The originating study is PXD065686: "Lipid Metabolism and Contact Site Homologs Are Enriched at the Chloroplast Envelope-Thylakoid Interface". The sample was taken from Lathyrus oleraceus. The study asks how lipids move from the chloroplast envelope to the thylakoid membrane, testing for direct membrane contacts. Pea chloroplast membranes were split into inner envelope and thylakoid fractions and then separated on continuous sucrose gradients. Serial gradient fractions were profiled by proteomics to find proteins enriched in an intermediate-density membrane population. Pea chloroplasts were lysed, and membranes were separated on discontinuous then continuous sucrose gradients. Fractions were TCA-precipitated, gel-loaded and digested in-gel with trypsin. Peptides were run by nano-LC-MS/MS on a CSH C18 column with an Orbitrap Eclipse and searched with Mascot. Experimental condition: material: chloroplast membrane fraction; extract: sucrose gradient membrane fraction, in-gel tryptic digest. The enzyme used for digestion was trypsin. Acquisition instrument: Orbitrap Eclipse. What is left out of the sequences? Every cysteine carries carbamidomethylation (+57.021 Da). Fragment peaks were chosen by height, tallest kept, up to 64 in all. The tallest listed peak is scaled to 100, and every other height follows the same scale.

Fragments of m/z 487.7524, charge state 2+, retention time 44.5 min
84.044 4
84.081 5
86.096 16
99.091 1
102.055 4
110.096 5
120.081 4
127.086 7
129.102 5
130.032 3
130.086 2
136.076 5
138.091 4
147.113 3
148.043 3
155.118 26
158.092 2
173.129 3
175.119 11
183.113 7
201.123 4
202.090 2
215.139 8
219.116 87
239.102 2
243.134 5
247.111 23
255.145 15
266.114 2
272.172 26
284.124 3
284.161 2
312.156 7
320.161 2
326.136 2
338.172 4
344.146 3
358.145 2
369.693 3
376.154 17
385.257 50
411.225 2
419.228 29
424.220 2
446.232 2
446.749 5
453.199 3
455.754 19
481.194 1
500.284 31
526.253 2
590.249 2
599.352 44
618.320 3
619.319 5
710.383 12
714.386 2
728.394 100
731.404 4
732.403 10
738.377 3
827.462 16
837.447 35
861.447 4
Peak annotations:
- y1 +R, 175.119
- y2 +P, 272.172
- y3 +I, 385.257
- y4 +D, 500.284
- y5 +V, 599.352
- y6 +E, 728.394
- y7 +V, 827.462
- b2 +M[Oxidation]V, 247.111
- b3 +E, 376.154
- b5 +VD, 590.249
- y1-NH3, 158.092
- y2-NH3, 255.145
- y6-H2O, 710.383
- b2-CH4SO, 183.113
- b3-CH4SO, 312.156
- b3-H2O, 358.145
- b4-CH4SO, 411.225
- b5-CH4SO, 526.253
- a2, 219.116
- prec-CH4SO++, 455.754
- internal EVD-H2O, 326.136
- internal EVD, 344.146
- Imm-E-H2O, 84.044
- Imm-L/I, 86.096
- Imm-E, 102.055
Proposed sequence: M[Oxidation]VEVDIPR
Estimated confidence: very strong
Mods: oxidation on M1
Formula: C41H71N11O14S
Calculated monoisotopic mass: 973.4903 Da
Matched intensity: 70%
Bonds covered: 7 of 7
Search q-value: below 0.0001
Protein: peptidylprolyl isomerase (KIW84_020261, A0A9D5B8B1)
Residues: 404-411
Residues whose order the peaks leave open: none